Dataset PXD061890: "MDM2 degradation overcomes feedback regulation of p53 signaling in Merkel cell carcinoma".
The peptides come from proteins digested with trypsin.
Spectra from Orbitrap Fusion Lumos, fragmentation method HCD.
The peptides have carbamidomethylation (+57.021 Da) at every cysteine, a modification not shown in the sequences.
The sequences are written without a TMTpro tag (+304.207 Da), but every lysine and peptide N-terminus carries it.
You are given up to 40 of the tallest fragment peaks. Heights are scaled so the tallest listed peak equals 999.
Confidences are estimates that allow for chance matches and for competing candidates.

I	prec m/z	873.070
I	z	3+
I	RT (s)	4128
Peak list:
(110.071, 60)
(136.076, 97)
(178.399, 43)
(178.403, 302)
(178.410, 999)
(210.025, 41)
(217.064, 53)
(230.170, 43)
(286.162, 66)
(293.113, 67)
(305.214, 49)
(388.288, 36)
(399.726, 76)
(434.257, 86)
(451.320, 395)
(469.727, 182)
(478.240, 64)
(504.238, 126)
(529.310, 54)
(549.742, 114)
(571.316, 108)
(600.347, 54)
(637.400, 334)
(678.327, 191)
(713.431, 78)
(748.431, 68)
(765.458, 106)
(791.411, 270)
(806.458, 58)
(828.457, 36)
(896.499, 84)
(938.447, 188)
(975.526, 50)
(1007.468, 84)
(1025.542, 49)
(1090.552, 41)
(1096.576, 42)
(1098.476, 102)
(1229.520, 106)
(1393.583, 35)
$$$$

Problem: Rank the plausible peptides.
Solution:
- EEDIM[Oxidation]CMYEAEMQWK (prob. 0.99)

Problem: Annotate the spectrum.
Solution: [(136.076, "imm. Y"), (293.113, "YE internal"), (305.214, "whole tag"), (434.257, "b1+"), (451.320, "y1+"), (637.400, "y2+"), (678.327, "b3+"), (748.431, "y3-NH3+"), (765.458, "y3+"), (791.411, "b4+"), (896.499, "y4+"), (938.447, "b5+"), (1025.542, "y5+"), (1096.576, "y6+"), (1098.476, "b6+"), (1229.520, "b7+")]

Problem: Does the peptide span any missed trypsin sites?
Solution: It has none.

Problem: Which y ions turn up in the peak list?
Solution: y1, y2, y3, y4, y5 and y6.